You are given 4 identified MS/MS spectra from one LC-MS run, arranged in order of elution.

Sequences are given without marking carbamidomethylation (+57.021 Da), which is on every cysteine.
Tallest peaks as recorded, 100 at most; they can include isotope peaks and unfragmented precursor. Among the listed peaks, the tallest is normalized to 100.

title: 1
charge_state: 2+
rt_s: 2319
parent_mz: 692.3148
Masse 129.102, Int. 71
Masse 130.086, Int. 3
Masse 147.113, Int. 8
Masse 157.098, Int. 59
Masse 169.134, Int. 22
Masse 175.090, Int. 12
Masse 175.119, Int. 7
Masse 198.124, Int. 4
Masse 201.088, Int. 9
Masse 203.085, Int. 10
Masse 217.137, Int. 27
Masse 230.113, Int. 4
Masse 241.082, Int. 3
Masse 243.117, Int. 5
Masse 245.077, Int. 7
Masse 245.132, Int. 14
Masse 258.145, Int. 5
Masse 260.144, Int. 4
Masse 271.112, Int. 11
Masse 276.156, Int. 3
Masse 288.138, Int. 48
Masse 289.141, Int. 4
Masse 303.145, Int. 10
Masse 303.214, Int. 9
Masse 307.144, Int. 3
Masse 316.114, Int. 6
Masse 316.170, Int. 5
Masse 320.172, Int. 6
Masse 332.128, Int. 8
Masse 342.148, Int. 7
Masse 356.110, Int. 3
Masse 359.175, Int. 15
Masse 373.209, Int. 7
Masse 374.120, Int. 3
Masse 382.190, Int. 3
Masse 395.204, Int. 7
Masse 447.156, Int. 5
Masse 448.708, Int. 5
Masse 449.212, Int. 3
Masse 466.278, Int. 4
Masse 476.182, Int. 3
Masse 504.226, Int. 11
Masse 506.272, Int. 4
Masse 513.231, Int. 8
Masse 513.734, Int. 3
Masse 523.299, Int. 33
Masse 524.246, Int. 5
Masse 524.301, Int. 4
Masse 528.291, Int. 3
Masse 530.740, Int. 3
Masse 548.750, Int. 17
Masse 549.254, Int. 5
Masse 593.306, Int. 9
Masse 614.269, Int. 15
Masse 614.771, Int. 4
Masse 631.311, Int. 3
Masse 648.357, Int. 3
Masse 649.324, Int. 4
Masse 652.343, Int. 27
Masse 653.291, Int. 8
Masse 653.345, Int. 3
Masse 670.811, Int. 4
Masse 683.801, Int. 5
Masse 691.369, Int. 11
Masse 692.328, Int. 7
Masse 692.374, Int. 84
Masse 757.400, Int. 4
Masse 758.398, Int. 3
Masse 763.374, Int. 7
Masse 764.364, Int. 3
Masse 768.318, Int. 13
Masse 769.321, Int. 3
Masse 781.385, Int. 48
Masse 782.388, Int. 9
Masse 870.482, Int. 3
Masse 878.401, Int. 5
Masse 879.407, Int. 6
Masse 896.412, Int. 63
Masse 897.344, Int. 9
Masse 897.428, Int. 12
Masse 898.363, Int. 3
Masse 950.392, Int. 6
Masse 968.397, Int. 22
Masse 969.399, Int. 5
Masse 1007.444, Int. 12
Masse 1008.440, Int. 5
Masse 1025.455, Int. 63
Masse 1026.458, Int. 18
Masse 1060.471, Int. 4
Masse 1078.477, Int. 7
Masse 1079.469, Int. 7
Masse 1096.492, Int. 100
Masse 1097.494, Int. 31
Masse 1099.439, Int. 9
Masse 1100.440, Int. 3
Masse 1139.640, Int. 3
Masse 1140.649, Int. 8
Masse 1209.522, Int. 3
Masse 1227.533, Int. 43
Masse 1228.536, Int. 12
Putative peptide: (+43.01)-LMAEDEEGYRK
Reliability: very high, 99%
Could also be: none in contention
Peaks accounted for: {"147.113": "y1", "303.214": "y2", "466.278": "y3", "523.299": "y4", "652.343": "y5", "781.385": "y6", "896.412": "y7", "448.708": "y7++", "1025.455": "y8", "513.231": "y8++", "1096.492": "y9", "548.750": "y9++", "1227.533": "y10", "614.269": "y10++", "157.098": "b1", "288.138": "b2", "359.175": "b3", "130.086": "y1-NH3", "506.272": "y4-NH3", "763.374": "y6-H2O", "764.364": "y6-NH3", "382.190": "y6-H2O++", "878.401": "y7-H2O", "1007.444": "y8-H2O", "504.226": "y8-H2O++", "1078.477": "y9-H2O", "1209.522": "y10-H2O", "129.102": "a1", "260.144": "a2", "683.801": "prec-NH3++", "175.090": "internal-MA-CO", "201.088": "internal-AE", "203.085": "internal-MA", "245.077": "internal-ED", "316.114": "internal-AED", "320.172": "internal-YR", "332.128": "internal-MAE", "356.110": "internal-EDE-H2O", "374.120": "internal-EDE", "447.156": "internal-MAED", "289.141": "b2 isotope", "449.212": "y7++ isotope", "513.734": "y8++ isotope", "524.301": "y4 isotope", "549.254": "y9++ isotope", "614.771": "y10++ isotope", "653.345": "y5 isotope", "782.388": "y6 isotope", "1008.440": "y8-H2O isotope", "1026.458": "y8 isotope", "1097.494": "y9 isotope", "1228.536": "y10 isotope"}

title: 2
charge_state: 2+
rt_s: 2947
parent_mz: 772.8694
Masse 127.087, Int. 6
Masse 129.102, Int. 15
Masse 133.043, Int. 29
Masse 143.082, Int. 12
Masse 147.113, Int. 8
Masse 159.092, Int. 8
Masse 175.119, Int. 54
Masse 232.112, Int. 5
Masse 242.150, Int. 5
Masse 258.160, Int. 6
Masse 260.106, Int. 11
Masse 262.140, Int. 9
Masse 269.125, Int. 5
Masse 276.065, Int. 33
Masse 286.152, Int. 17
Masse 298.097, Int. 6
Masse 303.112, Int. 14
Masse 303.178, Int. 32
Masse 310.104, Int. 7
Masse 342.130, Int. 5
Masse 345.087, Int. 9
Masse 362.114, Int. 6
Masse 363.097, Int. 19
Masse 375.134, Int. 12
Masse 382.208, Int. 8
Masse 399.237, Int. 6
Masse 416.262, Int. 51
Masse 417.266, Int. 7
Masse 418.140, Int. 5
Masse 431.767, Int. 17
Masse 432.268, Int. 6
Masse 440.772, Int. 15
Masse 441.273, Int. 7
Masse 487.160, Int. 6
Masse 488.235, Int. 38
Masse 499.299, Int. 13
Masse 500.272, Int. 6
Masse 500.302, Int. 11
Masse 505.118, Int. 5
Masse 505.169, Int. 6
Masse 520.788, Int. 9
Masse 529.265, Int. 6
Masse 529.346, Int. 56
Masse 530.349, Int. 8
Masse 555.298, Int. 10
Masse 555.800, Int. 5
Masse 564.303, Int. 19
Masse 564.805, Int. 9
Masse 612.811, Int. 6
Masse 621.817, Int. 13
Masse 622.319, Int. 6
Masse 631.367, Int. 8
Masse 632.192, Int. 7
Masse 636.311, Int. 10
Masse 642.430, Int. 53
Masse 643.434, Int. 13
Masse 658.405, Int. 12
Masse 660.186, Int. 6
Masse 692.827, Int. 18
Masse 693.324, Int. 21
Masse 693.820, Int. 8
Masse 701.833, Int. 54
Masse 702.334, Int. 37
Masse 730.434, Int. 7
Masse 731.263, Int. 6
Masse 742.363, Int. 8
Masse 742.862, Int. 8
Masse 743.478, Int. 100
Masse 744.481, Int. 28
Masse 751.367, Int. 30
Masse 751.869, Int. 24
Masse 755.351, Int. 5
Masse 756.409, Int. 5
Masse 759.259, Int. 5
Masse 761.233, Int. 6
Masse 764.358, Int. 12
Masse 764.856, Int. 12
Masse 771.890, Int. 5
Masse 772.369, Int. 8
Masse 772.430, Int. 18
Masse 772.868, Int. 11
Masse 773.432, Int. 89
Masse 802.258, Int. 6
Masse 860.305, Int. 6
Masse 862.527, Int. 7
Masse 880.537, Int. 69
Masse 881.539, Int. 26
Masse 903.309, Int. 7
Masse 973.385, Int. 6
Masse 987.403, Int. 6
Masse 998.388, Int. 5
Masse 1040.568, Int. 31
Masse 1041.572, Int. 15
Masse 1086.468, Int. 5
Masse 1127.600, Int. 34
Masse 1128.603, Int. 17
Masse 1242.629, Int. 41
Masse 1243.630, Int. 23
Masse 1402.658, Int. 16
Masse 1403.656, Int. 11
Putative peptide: (+43.01)-VCDSCHTLLLQR
Reliability: very high, 99%
Could also be: none in contention
Peaks accounted for: {"175.119": "y1", "303.178": "y2", "416.262": "y3", "529.346": "y4", "642.430": "y5", "743.478": "y6", "880.537": "y7", "440.772": "y7++", "1040.568": "y8", "520.788": "y8++", "1127.600": "y9", "564.303": "y9++", "1242.629": "y10", "621.817": "y10++", "1402.658": "y11", "701.833": "y11++", "143.082": "b1", "303.112": "b2", "418.140": "b3", "505.169": "b4", "802.258": "b6", "903.309": "b7", "286.152": "y2-NH3", "399.237": "y3-NH3", "862.527": "y7-H2O", "431.767": "y7-H2O++", "555.298": "y9-H2O++", "612.811": "y10-H2O++", "692.827": "y11-H2O++", "693.324": "y11-NH3++", "487.160": "b4-H2O", "998.388": "b8-H2O", "764.358": "prec-NH3++", "772.868": "prec++", "242.150": "internal-LQ", "276.065": "internal-CD", "298.097": "internal-CH", "345.087": "internal-CDS-H2O", "363.097": "internal-CDS", "133.043": "C(cam) immonium", "417.266": "y3 isotope", "432.268": "y7-H2O++ isotope", "441.273": "y7++ isotope", "530.349": "y4 isotope", "555.800": "y9-H2O++ isotope", "564.805": "y9++ isotope", "622.319": "y10++ isotope", "643.434": "y5 isotope", "693.820": "y11-NH3++ isotope", "702.334": "y11++ isotope", "744.481": "y6 isotope", "764.856": "prec-NH3++ isotope", "881.539": "y7 isotope", "1041.572": "y8 isotope", "1128.603": "y9 isotope", "1243.630": "y10 isotope", "1403.656": "y11 isotope"}

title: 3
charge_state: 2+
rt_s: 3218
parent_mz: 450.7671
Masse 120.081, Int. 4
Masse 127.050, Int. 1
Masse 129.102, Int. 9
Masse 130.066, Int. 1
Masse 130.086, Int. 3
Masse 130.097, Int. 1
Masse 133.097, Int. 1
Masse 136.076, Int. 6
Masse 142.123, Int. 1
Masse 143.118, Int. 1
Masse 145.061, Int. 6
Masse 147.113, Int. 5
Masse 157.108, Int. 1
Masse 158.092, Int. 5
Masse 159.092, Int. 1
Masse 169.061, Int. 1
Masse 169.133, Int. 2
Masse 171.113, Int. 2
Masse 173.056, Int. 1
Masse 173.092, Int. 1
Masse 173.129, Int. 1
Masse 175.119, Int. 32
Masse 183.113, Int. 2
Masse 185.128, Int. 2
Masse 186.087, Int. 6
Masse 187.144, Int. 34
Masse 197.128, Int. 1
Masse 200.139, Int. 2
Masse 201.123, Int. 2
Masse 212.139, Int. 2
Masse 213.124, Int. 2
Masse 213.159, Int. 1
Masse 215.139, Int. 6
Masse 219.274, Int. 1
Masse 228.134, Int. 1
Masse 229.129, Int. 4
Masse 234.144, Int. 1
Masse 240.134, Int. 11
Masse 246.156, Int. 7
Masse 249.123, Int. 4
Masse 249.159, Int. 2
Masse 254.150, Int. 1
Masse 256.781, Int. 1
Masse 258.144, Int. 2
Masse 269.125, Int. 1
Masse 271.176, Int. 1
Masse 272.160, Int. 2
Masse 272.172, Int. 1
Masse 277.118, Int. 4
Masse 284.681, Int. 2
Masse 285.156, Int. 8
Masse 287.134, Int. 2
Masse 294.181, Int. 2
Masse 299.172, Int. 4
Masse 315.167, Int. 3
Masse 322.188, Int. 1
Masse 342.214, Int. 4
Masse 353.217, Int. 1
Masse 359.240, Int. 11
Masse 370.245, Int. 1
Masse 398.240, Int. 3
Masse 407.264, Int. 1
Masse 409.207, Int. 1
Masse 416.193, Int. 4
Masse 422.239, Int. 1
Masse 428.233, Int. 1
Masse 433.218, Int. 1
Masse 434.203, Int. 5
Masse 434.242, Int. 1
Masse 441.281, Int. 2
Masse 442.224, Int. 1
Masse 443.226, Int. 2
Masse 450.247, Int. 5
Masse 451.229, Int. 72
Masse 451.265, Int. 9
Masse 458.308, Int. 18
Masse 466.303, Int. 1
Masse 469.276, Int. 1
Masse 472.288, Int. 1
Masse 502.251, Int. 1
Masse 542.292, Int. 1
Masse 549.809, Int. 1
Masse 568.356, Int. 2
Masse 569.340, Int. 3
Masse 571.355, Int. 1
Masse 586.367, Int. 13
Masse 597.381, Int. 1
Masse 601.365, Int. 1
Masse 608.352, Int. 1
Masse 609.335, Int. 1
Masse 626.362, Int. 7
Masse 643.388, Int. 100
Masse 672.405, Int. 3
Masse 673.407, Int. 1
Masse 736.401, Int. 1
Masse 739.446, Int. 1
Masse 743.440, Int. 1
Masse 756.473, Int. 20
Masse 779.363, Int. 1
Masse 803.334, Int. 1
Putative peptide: (+43.01)-TIGQVLAR
Reliability: very high, 99%
Could also be: none in contention
Peaks accounted for: {"175.119": "y1", "246.156": "y2", "359.240": "y3", "458.308": "y4", "586.367": "y5", "643.388": "y6", "756.473": "y7", "145.061": "b1", "258.144": "b2", "315.167": "b3", "443.226": "b4", "542.292": "b5", "157.108": "y1-H2O", "158.092": "y1-NH3", "229.129": "y2-NH3", "342.214": "y3-NH3", "441.281": "y4-NH3", "569.340": "y5-NH3", "626.362": "y6-NH3", "739.446": "y7-NH3", "240.134": "b2-H2O", "143.118": "internal-IG-CO", "171.113": "internal-IG", "185.128": "internal-LA", "186.087": "internal-GQ", "200.139": "internal-QV-CO", "213.159": "internal-VL", "228.134": "internal-QV", "285.156": "internal-GQV", "299.172": "internal-IGQ", "398.240": "internal-IGQV"}

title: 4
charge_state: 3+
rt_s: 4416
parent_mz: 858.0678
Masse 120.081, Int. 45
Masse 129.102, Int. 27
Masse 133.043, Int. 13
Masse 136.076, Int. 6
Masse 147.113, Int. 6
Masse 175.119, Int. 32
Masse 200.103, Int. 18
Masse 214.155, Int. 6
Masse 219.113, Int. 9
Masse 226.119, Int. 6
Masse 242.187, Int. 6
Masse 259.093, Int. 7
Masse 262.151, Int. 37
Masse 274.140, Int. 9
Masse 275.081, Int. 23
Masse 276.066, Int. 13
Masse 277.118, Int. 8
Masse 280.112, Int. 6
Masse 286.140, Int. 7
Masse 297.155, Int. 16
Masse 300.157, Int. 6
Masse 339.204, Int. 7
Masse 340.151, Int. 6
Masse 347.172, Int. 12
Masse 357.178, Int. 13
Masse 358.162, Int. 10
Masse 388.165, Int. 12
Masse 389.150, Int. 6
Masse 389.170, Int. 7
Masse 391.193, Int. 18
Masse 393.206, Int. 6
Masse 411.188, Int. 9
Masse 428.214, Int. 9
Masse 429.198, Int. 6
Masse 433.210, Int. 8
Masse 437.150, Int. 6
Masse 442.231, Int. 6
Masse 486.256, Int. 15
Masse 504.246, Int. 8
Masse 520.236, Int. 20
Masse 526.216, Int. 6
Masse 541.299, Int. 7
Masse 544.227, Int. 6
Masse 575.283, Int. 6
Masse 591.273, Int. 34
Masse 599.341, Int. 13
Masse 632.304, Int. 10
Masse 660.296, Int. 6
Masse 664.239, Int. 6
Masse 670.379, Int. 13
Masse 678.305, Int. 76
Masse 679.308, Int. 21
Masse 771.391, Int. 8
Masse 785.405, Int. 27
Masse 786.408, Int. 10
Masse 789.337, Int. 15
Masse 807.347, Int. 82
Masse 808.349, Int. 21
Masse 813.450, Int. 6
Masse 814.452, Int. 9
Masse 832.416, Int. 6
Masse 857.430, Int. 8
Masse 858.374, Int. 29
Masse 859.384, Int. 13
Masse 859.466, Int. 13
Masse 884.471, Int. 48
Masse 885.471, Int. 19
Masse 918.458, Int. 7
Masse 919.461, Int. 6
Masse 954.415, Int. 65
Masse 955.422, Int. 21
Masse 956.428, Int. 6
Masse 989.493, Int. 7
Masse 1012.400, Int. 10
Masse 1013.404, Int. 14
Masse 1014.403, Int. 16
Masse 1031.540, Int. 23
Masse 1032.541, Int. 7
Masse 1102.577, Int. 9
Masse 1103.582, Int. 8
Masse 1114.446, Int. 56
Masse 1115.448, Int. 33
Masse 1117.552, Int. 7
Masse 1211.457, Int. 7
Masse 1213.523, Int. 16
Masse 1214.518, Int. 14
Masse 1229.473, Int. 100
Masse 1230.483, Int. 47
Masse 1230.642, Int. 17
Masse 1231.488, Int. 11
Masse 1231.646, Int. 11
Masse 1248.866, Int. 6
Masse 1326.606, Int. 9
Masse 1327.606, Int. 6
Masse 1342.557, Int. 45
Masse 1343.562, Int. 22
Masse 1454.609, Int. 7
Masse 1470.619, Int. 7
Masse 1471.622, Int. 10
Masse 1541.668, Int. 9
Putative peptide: LKDEIADVFAQIDCFESAEESR
Reliability: very high, 99%
Could also be: none in contention
Peaks accounted for: {"175.119": "y1", "262.151": "y2", "391.193": "y3", "520.236": "y4", "591.273": "y5", "678.305": "y6", "807.347": "y7", "954.415": "y8", "1114.446": "y9", "1229.473": "y10", "1342.557": "y11", "1470.619": "y12", "242.187": "b2", "486.256": "b4", "599.341": "b5", "670.379": "b6", "785.405": "b7", "393.206": "b7++", "884.471": "b8", "1031.540": "b9", "1102.577": "b10", "1230.642": "b11", "660.296": "y6-H2O", "789.337": "y7-H2O", "1211.457": "y10-H2O", "339.204": "b3-H2O", "200.103": "internal-AQ", "219.113": "internal-FA", "259.093": "internal-EE", "276.066": "internal-DC", "277.118": "internal-FE", "286.140": "internal-ADV", "300.157": "internal-IAD", "340.151": "internal-DEI-H2O", "347.172": "internal-FAQ", "357.178": "internal-QID", "358.162": "internal-DEI", "389.150": "internal-IDC", "428.214": "internal-AQID", "429.198": "internal-DEIA", "433.210": "internal-ADVF", "437.150": "internal-CFE", "120.081": "F immonium", "133.043": "C(cam) immonium", "679.308": "y6 isotope", "786.408": "b7 isotope", "808.349": "y7 isotope", "885.471": "b8 isotope", "955.422": "y8 isotope", "956.428": "y8 2nd isotope", "1032.541": "b9 isotope", "1103.582": "b10 isotope", "1115.448": "y9 isotope", "1230.483": "y10 isotope", "1231.488": "y10 2nd isotope", "1231.646": "b11 isotope", "1343.562": "y11 isotope", "1471.622": "y12 isotope"}

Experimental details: The sample is from Homo sapiens. Sample conditions: clinical group: histologically normal; time: adult; material: CD4+ T cells; extract: basic reversed-phase peptide fractionation; method: basic reversed-phase fractionation, LTQ Orbitrap Elite; fraction: 09. The peptides result from digestion with trypsin. How were the ions fragmented? By HCD.